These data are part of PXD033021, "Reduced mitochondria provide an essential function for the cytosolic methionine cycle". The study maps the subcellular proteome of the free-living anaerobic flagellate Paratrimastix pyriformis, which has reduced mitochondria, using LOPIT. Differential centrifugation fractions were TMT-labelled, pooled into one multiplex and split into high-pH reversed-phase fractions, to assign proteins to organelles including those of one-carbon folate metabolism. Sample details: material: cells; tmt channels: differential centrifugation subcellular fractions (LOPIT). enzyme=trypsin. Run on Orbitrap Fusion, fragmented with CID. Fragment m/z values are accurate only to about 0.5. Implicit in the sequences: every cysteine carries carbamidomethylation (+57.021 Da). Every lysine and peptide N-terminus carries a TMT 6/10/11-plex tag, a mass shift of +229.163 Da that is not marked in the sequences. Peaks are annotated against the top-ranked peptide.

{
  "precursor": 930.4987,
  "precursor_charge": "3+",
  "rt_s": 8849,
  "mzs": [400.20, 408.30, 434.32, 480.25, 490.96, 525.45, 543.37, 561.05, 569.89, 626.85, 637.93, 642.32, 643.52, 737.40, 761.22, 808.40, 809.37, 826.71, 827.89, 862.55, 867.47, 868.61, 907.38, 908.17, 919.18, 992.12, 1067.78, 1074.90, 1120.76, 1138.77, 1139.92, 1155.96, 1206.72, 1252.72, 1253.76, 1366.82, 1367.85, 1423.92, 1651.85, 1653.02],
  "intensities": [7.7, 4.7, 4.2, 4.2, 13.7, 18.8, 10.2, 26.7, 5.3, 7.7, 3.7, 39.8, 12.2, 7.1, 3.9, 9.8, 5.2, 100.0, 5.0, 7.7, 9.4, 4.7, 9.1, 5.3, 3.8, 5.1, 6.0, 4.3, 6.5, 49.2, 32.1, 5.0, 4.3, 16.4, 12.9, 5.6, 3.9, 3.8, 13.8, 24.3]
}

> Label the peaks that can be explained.
480.25 y4, 737.40 y6, 808.40 y7, 907.38 y8, 1252.72 y11, 626.85 y11^2+, 1366.82 y12, 1651.85 y15, 826.71 y15^2+, 1074.90 y20^2+, 543.37 b3, 642.32 b4, 867.47 b6, 434.32 b6^2+, 490.96 b7^2+, 1067.78 b8, 1138.77 b9, 1423.92 b12, 1155.96 b20^2+, 525.45 b3-H2O, 1120.76 b9-H2O, 809.37 y7 M+1, 1139.92 b9 M+1, 1253.76 y11 M+1, 1367.85 y12 M+1

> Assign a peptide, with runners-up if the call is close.
TVIVPQLSAPGMNPTFVAQETGFR [99%]

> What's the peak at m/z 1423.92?
The peak at m/z 1423.92 is b12: the first 12 residues (TVIVPQLSAPGM), charge 1+.